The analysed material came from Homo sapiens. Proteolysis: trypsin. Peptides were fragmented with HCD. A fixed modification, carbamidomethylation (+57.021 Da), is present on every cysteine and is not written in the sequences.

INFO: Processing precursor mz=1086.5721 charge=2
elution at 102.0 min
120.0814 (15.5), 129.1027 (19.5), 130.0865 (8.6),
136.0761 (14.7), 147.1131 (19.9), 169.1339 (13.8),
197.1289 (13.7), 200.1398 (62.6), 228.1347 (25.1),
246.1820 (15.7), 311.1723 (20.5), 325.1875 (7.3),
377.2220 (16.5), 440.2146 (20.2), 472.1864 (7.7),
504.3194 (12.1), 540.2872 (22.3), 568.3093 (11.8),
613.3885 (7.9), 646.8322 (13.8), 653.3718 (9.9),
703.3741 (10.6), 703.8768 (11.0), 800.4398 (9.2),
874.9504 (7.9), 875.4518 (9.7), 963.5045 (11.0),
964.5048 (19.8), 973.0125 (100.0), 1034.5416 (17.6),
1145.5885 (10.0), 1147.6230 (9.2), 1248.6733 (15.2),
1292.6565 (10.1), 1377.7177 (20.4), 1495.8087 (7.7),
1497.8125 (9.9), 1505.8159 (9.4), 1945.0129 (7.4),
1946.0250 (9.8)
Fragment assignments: immonium F 120.0814 | y1-H2O 129.1027 | y1-NH3 130.0865 | immonium Y 136.0761 | y1 147.1131 | internal PV-CO 169.1339 | internal PV 197.1289 | a2 200.1398 | b2 228.1347 | y2 246.1820 | internal PVN 311.1723 | b3 325.1875 | y3 377.2220 | internal PVNE 440.2146 | y4 540.2872 | internal PVNEK 568.3093 | y5 653.3718 | y6 800.4398 | y14 2+ 874.9504 | y14 2+ isotope 875.4518 | y7 963.5045 | y16-NH3 2+ 964.5048 | y16 2+ 973.0125 | y8 1034.5416 | y9 1147.6230 | y10 1248.6733 | y11 1377.7177 | y12 1505.8159 | y16 1945.0129 | y16 isotope 1946.0250
Peptide call: NIPVNEKETLAYFIYMVK
Match confidence: 99%
Chemical formula: C102H158N22O28S
Error: -1.8 ppm
Intensity explained: 85%
Residues the ladder does not order: N1-I2, N5-E6